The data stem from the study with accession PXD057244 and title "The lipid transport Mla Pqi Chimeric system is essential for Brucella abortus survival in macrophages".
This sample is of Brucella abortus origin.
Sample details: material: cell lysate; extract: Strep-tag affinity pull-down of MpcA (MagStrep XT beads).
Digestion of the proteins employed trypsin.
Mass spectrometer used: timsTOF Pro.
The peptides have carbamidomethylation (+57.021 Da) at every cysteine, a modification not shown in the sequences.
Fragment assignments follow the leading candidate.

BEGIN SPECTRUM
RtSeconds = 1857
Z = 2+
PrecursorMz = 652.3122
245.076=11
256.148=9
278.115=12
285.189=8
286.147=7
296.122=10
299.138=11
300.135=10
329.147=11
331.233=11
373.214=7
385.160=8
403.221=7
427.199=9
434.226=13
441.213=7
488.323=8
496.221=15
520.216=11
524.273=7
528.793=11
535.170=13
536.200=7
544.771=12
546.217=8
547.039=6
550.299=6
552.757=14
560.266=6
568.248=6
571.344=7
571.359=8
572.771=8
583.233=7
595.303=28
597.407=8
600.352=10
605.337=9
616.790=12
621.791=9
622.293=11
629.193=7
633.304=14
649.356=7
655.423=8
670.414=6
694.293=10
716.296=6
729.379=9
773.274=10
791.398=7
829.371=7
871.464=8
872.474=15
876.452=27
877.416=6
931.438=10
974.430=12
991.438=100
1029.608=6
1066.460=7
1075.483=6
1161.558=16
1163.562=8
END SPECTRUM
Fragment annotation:
- 520.216: y4
- 633.304: y5 +I
- 991.438: y8 +N(+0.98)GW
- 496.221: y8++
- 552.757: y9++ +I
- 1161.558: y10 +G
- 616.790: y11++ +A
- 572.771: y10-NH3++
Peptide matches:
#1 AAGIN(+0.98)GWIDEEK: probable
Modifications: deamidation on N5
Precursor mass error: +0.5 ppm
Protein match: Delta-aminolevulinic acid dehydratase (hemB, Q57DZ2)
Residues: 303-314
Organism: Brucella abortus
Precursor neutral mass: 1302.610 Da
Order not fixed by the main ion series: N5-W7, D9-K12